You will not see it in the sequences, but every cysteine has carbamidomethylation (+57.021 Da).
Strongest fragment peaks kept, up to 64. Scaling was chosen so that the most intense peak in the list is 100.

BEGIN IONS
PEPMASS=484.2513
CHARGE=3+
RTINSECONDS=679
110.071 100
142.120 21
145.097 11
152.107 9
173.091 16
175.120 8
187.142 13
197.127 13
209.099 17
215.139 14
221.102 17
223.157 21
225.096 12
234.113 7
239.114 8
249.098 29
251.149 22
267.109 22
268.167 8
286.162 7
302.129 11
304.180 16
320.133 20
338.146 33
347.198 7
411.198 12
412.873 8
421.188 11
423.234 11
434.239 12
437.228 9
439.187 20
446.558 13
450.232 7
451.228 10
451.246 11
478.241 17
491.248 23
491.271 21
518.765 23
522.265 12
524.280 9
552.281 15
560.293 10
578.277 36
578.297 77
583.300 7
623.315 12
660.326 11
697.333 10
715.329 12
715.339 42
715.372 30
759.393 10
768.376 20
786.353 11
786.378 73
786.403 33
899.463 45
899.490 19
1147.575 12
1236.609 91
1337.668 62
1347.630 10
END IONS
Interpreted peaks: 175.120 is y1; 347.198 is y3; 434.239 is y4; 491.248 is y5; 578.297 is y6; 715.339 is y7; 786.378 is y8; 899.463 is y9; 450.232 is y9^2; 518.765 is y10^2; 583.300 is y11^2; 1236.609 is y12; 412.873 is y12^3; 1337.668 is y13; 446.558 is y13^3; 215.139 is b2; 552.281 is b5; 437.228 is b8^2; 697.333 is y7-18; 768.376 is y8-18; 1147.575 is y11-18; 660.326 is y13-18^2; 197.127 is b2-18; 268.167 is b3-18; 187.142 is a2; 524.280 is a5; 478.241 is p-18^3; 145.097 is int TA-28; 173.091 is int TA; 225.096 is int HS; 239.114 is int EH-28; 249.098 is int EH-18; 251.149 is int HL; 267.109 is int EH; 320.133 is int AEH-18; 338.146 is int AEH; 451.228 is int AEHL; 110.071 is Imm-H
Possible identities:
1. LTAEHLAHSGSTAR: 0.99
PTMs: none
Chemical formula: C60H99N21O21
Monoisotopic mass: 1449.7324 Da
Precursor mass error: -0.3 ppm
Explained intensity: 70%
Cleavages seen: 12 of 13
Neutral mass: 1449.732 Da
Residues the ladder does not order: T12-A13

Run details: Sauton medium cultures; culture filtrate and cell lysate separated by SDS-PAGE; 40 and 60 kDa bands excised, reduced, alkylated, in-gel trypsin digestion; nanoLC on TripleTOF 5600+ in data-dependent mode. Peptides were generated by digestion with trypsin. Instrument of acquisition: TripleTOF 5600.